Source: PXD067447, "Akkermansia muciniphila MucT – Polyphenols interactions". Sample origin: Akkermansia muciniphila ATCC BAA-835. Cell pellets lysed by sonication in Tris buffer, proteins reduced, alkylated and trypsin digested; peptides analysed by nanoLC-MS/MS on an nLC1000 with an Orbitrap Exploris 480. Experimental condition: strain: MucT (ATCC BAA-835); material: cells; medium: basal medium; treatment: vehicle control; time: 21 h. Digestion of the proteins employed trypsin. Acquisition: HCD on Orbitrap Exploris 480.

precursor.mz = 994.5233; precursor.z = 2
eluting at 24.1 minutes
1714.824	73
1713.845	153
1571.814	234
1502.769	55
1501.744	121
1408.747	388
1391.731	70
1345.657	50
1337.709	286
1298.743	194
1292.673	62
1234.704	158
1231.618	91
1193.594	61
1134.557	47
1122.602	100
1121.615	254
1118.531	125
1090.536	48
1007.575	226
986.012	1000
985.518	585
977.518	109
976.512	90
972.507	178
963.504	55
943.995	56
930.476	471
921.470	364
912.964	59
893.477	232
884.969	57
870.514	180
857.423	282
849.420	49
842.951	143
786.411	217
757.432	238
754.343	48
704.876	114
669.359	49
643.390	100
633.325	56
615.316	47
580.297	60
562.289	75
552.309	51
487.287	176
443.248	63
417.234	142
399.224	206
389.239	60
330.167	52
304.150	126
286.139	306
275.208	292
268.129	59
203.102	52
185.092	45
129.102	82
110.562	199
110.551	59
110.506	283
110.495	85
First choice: TTTLYACLNHINRPDKK, probability 0.99
Mods: none
Chemical formula: C86H142N26O26S
Calculated monoisotopic mass: 1987.0309 Da
Precursor error: +0.6 ppm
Matched intensity: 75%
Backbone bonds with an ion: 15 of 16
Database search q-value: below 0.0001
Species: Akkermansia muciniphila
Neutral mass: 1987.032 Da
Annotated peaks:
ion	m/z
y1-H2O	129.102
b2-H2O	185.092
b2	203.102
y2	275.208
b3-H2O	286.139
b3	304.150
a4	389.239
b4-H2O	399.224
b4	417.234
y4	487.287
y9-H2O²⁺	552.309
b5-H2O	562.289
b5	580.297
b6-H2O	633.325
y5	643.390
y11²⁺	669.359
y12²⁺	704.876
b7	754.343
y6	757.432
y13²⁺	786.411
y14²⁺	842.951
b8-H2O	849.420
b15²⁺	857.423
y7	870.514
y15-NH3²⁺	884.969
y15²⁺	893.477
b16-NH3²⁺	912.964
b16²⁺	921.470
y16²⁺	943.995
p-H2O²⁺	985.518
p-NH3²⁺	986.012
y8	1007.575
a10	1090.536
b10	1118.531
y9	1121.615
b11	1231.618
y10	1234.704
y11	1337.709
b12	1345.657
y12-NH3	1391.731
y12	1408.747
y13	1571.814
b15	1713.845